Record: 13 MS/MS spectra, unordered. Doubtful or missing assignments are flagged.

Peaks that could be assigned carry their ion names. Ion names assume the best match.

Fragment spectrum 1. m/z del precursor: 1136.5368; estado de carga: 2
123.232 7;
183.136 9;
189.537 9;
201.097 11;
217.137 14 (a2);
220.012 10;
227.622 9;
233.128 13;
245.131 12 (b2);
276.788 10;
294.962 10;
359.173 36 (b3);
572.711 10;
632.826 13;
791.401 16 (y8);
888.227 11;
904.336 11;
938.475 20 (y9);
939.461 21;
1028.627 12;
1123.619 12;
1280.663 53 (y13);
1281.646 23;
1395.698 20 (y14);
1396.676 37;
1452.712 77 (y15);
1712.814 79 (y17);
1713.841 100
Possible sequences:
* MINSNPYGN(deam)GTAIFTTNGATAR, 0.80
* another sequence or form, 0.20

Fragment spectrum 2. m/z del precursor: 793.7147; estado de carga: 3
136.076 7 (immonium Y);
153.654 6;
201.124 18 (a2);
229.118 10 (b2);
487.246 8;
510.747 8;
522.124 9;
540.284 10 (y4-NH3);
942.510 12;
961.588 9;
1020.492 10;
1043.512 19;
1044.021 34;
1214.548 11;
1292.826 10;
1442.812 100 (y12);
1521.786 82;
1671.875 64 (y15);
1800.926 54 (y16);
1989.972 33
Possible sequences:
* VESDM(ox)EGGDTPALYQVLPERR via the M+1 peak, 0.35
* another sequence or form, 0.65

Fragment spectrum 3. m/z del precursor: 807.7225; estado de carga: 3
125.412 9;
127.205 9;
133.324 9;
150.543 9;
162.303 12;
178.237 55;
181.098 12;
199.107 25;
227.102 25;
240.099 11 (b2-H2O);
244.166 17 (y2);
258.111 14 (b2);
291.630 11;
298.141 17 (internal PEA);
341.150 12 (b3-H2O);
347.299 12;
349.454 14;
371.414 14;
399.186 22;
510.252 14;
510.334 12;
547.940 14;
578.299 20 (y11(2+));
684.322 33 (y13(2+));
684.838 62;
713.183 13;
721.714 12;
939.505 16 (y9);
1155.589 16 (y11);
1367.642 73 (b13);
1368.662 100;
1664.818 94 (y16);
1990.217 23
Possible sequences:
* EQTPEATPTVPDTN(deam)GSRPSPNPK, 0.85
* another sequence or form, 0.15
Bonds covered: 7 of 22

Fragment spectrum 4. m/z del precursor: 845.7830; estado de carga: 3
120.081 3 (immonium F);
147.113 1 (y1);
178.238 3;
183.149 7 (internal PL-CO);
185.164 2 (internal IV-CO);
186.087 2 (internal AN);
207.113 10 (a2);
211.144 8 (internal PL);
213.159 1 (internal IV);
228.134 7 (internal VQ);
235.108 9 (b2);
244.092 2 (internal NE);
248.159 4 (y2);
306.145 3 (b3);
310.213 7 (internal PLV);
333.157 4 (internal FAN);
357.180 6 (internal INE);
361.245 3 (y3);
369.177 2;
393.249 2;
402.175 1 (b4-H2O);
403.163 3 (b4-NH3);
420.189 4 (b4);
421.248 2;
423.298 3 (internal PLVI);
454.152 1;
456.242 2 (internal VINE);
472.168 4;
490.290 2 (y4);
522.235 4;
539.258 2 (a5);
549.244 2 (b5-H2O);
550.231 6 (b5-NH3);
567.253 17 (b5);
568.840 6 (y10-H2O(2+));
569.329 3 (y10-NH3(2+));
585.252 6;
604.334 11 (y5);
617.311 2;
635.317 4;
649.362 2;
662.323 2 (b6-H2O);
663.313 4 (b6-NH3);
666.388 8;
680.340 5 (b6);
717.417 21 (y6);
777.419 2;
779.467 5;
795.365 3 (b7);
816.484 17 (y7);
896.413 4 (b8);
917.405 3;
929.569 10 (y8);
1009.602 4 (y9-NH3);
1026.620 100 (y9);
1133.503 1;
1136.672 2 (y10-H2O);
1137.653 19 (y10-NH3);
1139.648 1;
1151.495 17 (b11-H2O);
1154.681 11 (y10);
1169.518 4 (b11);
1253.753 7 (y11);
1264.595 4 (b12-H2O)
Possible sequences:
* SFANFIDTN(deam)GTIVQPLVINEITK, 0.90
Bonds covered: 19 of 22

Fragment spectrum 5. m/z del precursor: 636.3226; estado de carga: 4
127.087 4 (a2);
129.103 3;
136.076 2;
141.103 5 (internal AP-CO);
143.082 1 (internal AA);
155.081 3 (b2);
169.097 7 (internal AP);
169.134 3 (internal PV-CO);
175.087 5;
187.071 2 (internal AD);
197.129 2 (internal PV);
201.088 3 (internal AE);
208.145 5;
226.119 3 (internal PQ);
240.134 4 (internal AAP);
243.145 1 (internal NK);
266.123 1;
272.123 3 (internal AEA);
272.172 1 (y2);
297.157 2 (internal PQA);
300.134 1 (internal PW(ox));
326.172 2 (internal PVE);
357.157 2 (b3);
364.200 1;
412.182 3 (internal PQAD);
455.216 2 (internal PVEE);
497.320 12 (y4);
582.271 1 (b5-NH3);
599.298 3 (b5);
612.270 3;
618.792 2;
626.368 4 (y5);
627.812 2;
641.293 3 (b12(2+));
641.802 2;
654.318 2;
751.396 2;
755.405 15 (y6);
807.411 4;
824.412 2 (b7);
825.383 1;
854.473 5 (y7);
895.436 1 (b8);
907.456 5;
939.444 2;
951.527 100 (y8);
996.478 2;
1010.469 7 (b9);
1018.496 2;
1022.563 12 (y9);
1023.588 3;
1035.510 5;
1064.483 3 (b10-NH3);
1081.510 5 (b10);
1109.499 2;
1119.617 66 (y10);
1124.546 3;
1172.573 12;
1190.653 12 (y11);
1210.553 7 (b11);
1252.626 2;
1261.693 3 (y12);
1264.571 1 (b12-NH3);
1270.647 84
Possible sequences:
* GPW(ox)NKPQADAEAAAPAPVEEPKPR, 0.70
* another sequence or form, 0.30

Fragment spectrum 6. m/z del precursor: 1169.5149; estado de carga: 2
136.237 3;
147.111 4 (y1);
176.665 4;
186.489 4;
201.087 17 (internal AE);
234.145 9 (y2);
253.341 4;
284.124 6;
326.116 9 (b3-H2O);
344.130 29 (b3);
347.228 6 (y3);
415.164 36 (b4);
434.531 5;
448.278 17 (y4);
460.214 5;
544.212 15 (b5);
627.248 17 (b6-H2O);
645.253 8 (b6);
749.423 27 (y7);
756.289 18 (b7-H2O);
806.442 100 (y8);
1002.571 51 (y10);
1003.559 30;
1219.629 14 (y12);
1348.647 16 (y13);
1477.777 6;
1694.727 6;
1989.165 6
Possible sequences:
* C(pyrocam)TVAETESEEGC(cam)PVGPGFTLSK, 0.70
* another sequence or form, 0.30

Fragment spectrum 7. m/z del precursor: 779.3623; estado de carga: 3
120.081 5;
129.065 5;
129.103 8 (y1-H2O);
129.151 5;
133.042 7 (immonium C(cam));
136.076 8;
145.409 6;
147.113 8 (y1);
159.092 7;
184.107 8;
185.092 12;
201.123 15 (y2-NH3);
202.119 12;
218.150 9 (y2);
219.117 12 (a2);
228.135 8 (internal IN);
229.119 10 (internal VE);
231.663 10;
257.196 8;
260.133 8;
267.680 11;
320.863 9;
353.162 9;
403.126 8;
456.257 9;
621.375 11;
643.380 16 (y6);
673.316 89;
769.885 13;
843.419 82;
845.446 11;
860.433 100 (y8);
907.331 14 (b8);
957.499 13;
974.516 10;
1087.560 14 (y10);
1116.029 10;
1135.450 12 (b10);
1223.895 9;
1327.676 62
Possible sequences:
* M(ox)VEGQC(cam)DAIDINLGC(cam)PQSIAK via the M+1 peak, 0.90
Bonds covered: 7 of 20

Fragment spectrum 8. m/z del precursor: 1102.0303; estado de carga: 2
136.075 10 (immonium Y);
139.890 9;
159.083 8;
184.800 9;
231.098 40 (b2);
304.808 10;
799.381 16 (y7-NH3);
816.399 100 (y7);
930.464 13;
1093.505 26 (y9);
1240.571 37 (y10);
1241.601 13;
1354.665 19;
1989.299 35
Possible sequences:
* TEVYNELIFYNPANNSWK via the M+1 peak, 0.60
* another sequence or form, 0.40

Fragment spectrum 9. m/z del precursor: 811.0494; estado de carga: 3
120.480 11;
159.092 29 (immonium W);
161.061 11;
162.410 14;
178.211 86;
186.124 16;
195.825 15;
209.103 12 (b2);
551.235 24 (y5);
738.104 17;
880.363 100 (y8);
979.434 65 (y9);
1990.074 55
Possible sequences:
* HASIVTINNNNSWVSNQSDDSK via the M+1 peak, 0.60
* another sequence or form, 0.40

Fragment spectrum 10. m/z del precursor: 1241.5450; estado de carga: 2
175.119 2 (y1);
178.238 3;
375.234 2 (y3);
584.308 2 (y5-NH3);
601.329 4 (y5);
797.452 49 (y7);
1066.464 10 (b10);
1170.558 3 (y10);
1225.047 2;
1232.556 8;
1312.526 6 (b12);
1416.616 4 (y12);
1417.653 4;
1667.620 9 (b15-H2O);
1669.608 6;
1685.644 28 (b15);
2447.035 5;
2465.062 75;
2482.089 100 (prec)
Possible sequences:
* QQQTAAAVMDMDEEDPVPEISR and a sodium ion in place of a proton (+21.982 Da), position not fixed by the fragments, 0.40
* another sequence or form, 0.60

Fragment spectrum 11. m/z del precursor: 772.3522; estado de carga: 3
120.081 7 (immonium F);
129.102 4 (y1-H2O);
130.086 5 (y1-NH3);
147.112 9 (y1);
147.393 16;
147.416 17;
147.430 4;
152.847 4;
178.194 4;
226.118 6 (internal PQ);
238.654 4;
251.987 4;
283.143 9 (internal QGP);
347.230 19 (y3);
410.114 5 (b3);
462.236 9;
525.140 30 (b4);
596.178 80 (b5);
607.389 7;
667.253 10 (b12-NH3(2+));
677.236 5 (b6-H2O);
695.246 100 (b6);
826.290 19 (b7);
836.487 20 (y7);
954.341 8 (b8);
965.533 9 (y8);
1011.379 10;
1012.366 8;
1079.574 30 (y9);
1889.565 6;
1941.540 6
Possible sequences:
* C(pyrocam)EHDAVMQGPQNETQFLSIK, 0.70
* another sequence or form, 0.30

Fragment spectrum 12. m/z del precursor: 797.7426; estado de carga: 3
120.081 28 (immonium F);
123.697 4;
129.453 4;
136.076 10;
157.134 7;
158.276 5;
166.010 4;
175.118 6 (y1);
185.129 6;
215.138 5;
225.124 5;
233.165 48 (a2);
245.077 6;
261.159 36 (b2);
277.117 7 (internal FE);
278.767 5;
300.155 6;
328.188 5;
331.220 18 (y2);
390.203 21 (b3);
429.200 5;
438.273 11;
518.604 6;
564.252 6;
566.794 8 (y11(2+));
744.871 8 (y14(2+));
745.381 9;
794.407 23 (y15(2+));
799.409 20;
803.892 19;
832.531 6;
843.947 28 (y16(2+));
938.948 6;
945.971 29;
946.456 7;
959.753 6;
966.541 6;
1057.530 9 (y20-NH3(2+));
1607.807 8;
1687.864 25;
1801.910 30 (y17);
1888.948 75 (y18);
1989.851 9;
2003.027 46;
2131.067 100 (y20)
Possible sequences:
* LFEISDVVLQDSAAETGAVN(deam)RR, 0.90
Bonds covered: 10 of 21

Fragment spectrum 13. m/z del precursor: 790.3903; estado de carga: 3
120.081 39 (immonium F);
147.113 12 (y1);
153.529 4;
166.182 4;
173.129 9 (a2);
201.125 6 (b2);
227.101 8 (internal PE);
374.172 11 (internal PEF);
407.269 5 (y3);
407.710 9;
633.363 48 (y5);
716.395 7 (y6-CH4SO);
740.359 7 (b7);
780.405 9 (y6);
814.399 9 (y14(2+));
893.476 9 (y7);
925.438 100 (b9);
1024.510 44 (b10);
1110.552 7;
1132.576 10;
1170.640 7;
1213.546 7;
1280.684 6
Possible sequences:
* SIVHSSEGQVFSSEIM(ox)PEFIK via the M+2 peak, 0.90
Bonds covered: 9 of 20

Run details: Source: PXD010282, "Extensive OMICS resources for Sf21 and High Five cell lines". Species in the dataset: Spodoptera frugiperda and Trichoplusia ni. enzyme=trypsin. Multiply charged fragments may be listed at their singly charged m/z, since the data were charge-deconvoluted.